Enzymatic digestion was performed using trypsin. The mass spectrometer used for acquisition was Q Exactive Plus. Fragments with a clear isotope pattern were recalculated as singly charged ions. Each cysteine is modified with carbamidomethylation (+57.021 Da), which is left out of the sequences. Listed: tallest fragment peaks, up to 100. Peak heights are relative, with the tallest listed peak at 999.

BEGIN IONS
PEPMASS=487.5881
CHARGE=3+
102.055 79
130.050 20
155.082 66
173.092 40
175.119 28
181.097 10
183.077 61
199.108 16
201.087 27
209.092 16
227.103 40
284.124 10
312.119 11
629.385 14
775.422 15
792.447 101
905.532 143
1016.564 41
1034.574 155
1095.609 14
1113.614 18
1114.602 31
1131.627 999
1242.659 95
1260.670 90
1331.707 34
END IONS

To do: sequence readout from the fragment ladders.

Precursor: m/z 487.5881; charge: 3+; neutral mass: 1459.742 Da.

Reading the y ions from the C-terminus, with water plus a proton (19.018) as the start:
y1 175.119: +156.101 = R
y? 629.385: +454.266 = a stretch that the mass alone does not identify
y? 792.447: +163.062 = Y
y? 905.532: +113.085 = L/I
y? 1034.574: +129.042 = E
y? 1131.627: +97.053 = P
y? 1260.670: +129.043 = E
y? 1331.707: +71.037 = A
How far from the last y ion to MH+? 129.04 = E

From these steps alone: EAEPELY[gap 454.266]R. L = Leu or Ile.

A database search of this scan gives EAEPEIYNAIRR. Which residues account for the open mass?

Gap 454.266 -> NAIR (454.265)
Its calculated mass is 1459.742 Da, and the precursor gives 1459.742.

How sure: secure, 99%
Annotated peaks:
102.055: a1+
173.092: a2+
175.119: y1+
183.077: b2-H2O+
199.108: int EP-CO
201.087: b2+
209.092: int EP-H2O
227.103: int EP
312.119: b3-H2O+
629.385: y5+
775.422: y6-NH3+
792.447: y6+
905.532: y7+
1016.564: y8-H2O+
1034.574: y8+
1113.614: y9-H2O+
1114.602: y9-NH3+
1131.627: y9+
1242.659: y10-H2O+
1260.670: y10+
1331.707: y11+